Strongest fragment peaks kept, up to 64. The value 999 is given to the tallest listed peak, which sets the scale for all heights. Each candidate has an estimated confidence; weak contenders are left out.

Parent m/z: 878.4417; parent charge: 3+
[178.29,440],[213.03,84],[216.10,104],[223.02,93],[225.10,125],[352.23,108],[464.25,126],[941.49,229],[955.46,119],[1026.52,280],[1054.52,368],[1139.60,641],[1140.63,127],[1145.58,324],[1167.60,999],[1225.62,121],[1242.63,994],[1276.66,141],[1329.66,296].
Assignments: y4 (464.25) | y8 (941.49) | y10 +GF (1145.58) | y11 +P (1242.63) | y12 +S (1329.66) | b2 +SQ (216.10) | b8 (955.46) | b9 +V (1054.52) | b10 +I (1167.60) | a10 (1139.60) | internal HS (225.10)
Top hit: SQEEERPVVIHSPGFYTGRPGYK [high]
Formula: C118H177N33O36
Theoretical neutral mass: 2632.3034 Da
Error: -0.0 ppm
Intensity explained: 76%
Backbone bonds with an ion: 9 of 22
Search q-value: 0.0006
Protein match: TNF receptor-associated factor 6 (Traf6, P70196)
Location: 374-396
Taxon: Mus musculus
Residues whose order the peaks leave open: S1-Q2, E3-V8, G14-F15, Y16-R19, P20-K23

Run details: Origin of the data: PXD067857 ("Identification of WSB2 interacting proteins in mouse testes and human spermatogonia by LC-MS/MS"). Species listed for the study: Homo sapiens and Mus musculus. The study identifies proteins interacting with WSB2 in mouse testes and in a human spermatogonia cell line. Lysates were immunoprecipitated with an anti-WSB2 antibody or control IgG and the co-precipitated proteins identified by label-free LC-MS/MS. The sample: material: testis lysate; treatment: anti-WSB2 pull-down. Digestion was done with trypsin. The measurements were made on Orbitrap Fusion Lumos. These are deconvoluted peaks, so an ion of higher charge, the precursor included, can appear at its 1+ m/z.